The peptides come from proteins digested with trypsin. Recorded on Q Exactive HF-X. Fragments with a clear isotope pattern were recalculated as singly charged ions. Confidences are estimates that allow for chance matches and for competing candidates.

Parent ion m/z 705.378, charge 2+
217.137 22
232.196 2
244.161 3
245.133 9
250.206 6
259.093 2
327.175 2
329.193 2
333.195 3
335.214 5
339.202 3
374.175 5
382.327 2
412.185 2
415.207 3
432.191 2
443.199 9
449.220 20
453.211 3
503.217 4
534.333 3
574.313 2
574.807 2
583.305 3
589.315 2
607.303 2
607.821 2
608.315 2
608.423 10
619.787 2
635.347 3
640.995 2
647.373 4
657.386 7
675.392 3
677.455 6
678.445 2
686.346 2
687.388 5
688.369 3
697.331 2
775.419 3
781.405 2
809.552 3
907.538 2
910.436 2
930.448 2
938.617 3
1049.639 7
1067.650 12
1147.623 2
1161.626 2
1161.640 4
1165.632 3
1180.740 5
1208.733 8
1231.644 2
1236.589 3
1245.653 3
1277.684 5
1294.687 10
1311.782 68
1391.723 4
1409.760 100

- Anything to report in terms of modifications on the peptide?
  Yes - a SILAC label on K5, phosphorylation on S6, a SILAC label on K9 and a SILAC label on K11.

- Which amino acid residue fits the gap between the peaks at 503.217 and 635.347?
  They sit 132.130 apart, and that matches lysine (K) with a SILAC label (residue mass 132.120).

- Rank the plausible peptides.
  MLEEK(+4.03)S(+79.97)PEK(+4.03)VK(+4.03) (99%)

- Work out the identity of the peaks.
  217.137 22 a2
232.196 2 y2-H2O
244.161 3 unassigned
245.133 9 b2
250.206 6 y2
259.093 2 unassigned
327.175 2 unassigned
329.193 2 unassigned
333.195 3 unassigned
335.214 5 unassigned
339.202 3 unassigned
374.175 5 b3
382.327 2 y3
412.185 2 unassigned
415.207 3 unassigned
432.191 2 unassigned
443.199 9 unassigned
449.220 20 unassigned
453.211 3 unassigned
503.217 4 b4
534.333 3 y9-H3PO4++
574.313 2 y9-H2O++
574.807 2 y9-NH3++
583.305 3 unassigned
589.315 2 unassigned
607.303 2 unassigned
607.821 2 unassigned
608.315 2 unassigned
608.423 10 y5
619.787 2 unassigned
635.347 3 b5
640.995 2 unassigned
647.373 4 unassigned
657.386 7 unassigned
675.392 3 unassigned
677.455 6 y6-H3PO4
678.445 2 unassigned
686.346 2 unassigned
687.388 5 unassigned
688.369 3 unassigned
697.331 2 unassigned
775.419 3 y6
781.405 2 unassigned
809.552 3 y7-H3PO4
907.538 2 y7
910.436 2 unassigned
930.448 2 b8-H3PO4
938.617 3 y8-H3PO4
1049.639 7 unassigned
1067.650 12 y9-H3PO4
1147.623 2 y9-H2O
1161.626 2 unassigned
1161.640 4 b10-H3PO4
1165.632 3 y9
1180.740 5 y10-H3PO4
1208.733 8 unassigned
1231.644 2 unassigned
1236.589 3 unassigned
1245.653 3 unassigned
1277.684 5 unassigned
1294.687 10 unassigned
1311.782 68 unassigned
1391.723 4 unassigned
1409.760 100 precursor

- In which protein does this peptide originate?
  Microtubule-associated protein 1A (MAP1A, P78559), residues 1595 to 1605.

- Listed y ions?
  y2, y3, y5, y6, y7 and y9.